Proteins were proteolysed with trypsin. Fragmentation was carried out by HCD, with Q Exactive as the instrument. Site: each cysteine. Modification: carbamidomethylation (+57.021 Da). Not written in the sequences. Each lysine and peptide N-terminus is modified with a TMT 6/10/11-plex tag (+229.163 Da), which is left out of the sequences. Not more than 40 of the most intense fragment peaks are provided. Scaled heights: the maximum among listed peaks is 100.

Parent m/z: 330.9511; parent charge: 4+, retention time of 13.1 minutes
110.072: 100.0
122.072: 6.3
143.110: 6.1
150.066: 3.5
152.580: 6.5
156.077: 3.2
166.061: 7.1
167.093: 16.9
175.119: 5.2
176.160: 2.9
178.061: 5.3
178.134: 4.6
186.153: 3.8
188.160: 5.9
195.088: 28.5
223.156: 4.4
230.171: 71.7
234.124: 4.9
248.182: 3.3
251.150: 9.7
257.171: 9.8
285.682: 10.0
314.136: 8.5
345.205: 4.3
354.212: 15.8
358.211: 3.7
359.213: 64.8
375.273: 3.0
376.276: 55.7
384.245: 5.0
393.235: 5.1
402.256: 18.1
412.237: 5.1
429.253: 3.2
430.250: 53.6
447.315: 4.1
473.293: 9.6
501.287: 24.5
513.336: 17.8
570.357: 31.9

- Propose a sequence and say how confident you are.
  EAALHGHK (almost certain, 99%)

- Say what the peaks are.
  110.072 immonium H; 167.093 int(HG-CO); 195.088 int(HG); 223.156 int(LH-CO); 230.171 intact tag; 251.150 int(LH); 257.171 y2 2+; 285.682 y3 2+; 354.212 y4 2+; 359.213 b1; 376.276 y1; 402.256 a2; 412.237 b2-H2O; 430.250 b2; 473.293 a3; 501.287 b3; 513.336 y2; 570.357 y3

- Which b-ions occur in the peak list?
  b1, b2 and b3.

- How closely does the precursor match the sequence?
  m/z calculated: 330.9502. Resulting error: +2.8 ppm.

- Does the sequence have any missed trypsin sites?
  Count: 0.